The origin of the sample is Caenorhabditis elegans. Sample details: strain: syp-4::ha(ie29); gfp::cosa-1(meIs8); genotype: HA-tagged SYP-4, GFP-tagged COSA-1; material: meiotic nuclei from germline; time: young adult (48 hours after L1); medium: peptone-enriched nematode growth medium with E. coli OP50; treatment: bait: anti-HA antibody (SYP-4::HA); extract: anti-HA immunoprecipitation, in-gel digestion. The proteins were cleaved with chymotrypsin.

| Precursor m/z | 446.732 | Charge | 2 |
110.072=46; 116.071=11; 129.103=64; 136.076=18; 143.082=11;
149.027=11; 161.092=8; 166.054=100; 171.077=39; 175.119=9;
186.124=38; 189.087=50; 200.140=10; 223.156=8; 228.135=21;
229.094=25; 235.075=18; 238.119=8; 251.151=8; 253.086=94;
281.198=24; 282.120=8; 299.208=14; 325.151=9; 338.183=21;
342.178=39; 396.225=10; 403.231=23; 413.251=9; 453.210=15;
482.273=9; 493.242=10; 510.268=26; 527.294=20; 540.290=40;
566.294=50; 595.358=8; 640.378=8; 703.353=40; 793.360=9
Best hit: GKINNISM[+15.9949] [confident]
Modifications: oxidation on M8 | Elemental formula: C36H65N11O13S | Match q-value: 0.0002 | Species: Caenorhabditis elegans | Neutral mass: 891.449 Da | Cleavage: one end was not made by the enzyme | Stretches of unproven order: G1-K2
Fragment matches: 166.054 (y1), 186.124 (b2), 189.087 (y2-CH4SO), 235.075 (y2-H2O), 253.086 (y2), 281.198 (b3-H2O), 299.208 (b3), 342.178 (internal INN), 396.225 (b4-NH3), 413.251 (b4), 510.268 (b5-NH3), 527.294 (b5), 640.378 (b6)